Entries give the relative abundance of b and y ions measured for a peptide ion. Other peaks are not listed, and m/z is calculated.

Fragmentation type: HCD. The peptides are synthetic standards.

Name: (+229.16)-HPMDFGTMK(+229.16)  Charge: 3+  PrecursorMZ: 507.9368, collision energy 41
184.1182, 0.040 (b1++); 232.6446, 0.100 (b2++);
298.1648, 0.030 (b3++); 355.6783, 0.280 (b4++);
367.2291, 1.000 (b1); 376.2757, 0.420 (y1);
457.7232, 0.020 (b6++); 464.2819, 0.040 (b2);
507.3162, 0.310 (y2); 595.3224, 0.040 (b3);
608.3639, 0.110 (y3); 665.3854, 0.190 (y4);
710.3493, 0.180 (b4); 812.4538, 0.040 (y5);
857.4177, 0.010 (b5); 914.4392, 0.010 (b6);
927.4807, 0.030 (y6)

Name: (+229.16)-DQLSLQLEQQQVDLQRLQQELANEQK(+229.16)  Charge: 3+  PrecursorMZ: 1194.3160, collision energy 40
345.1971, 0.930 (b1); 376.2757, 0.550 (y1);
473.2557, 0.870 (b2); 504.3343, 0.380 (y2);
586.3398, 0.560 (b3); 633.3769, 0.190 (y3);
673.3718, 0.740 (b4); 747.4199, 0.210 (y4);
786.4559, 0.410 (b5); 818.4570, 0.290 (y5);
914.0179, 0.370 (y13++); 914.5145, 1.000 (b6);
931.5410, 0.200 (y6); 971.5314, 0.040 (y14++);
1027.5985, 0.240 (b7); 1060.5836, 0.090 (y7);
1076.5817, 0.040 (b16++); 1085.0948, 0.060 (y16++);
1156.6411, 0.290 (b8); 1213.1534, 0.050 (y18++);
1277.6748, 0.040 (y19++); 1284.6997, 0.100 (b9);
1316.7008, 0.060 (y9); 1412.7583, 0.060 (b10);
1429.7848, 0.080 (y10)

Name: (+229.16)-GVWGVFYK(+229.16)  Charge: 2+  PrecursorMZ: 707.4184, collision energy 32
287.1917, 0.480 (b1); 376.2757, 0.570 (y1);
386.2601, 1.000 (b2); 539.3391, 0.460 (y2);
572.3394, 0.500 (b3); 629.3608, 0.430 (b4);
686.4075, 0.760 (y3); 728.4293, 0.640 (b5);
785.4759, 0.170 (y4); 842.4974, 0.780 (y5);
875.4977, 0.420 (b6); 1028.5767, 0.850 (y6);
1038.5610, 0.210 (b7); 1127.6451, 0.120 (y7)

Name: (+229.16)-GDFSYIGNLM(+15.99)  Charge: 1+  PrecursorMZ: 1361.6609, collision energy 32
166.0532, 0.020 (y1); 279.1373, 0.050 (y2);
287.1917, 0.060 (b1); 402.2186, 0.570 (b2);
549.2870, 0.250 (b3); 636.3190, 0.670 (b4);
799.3824, 1.000 (b5); 912.4664, 0.510 (b6);
969.4879, 0.250 (b7); 1083.5309, 0.340 (b8);
1196.6149, 0.070 (b9)

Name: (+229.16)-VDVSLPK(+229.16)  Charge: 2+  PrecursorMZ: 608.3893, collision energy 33
329.2386, 0.330 (b1); 376.2757, 0.060 (y1);
444.2656, 0.750 (b2); 473.3285, 1.000 (y2);
543.3340, 0.260 (b3); 586.4125, 0.140 (y3);
630.3660, 0.310 (b4); 673.4446, 0.310 (y4);
743.4501, 0.450 (b5); 772.5130, 0.350 (y5);
840.5028, 0.010 (b6); 887.5400, 0.290 (y6)

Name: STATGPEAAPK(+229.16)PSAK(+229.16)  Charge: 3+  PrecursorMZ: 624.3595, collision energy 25
189.0870, 0.040 (b2); 260.1241, 0.030 (b3);
361.1718, 0.080 (b4); 376.2757, 0.030 (y1);
418.1932, 0.070 (b5); 494.8314, 0.020 (y5++);
543.3578, 1.000 (y6++); 578.8763, 0.370 (y7++);
614.3949, 0.200 (y8++); 620.8404, 0.050 (b11++);
631.3976, 0.170 (y4); 678.9162, 0.040 (y9++);
715.3257, 0.030 (b8); 727.4426, 0.770 (y10++);
755.9533, 0.650 (y11++); 786.3629, 0.040 (b9);
806.4772, 0.220 (y12++); 841.9957, 0.130 (y13++)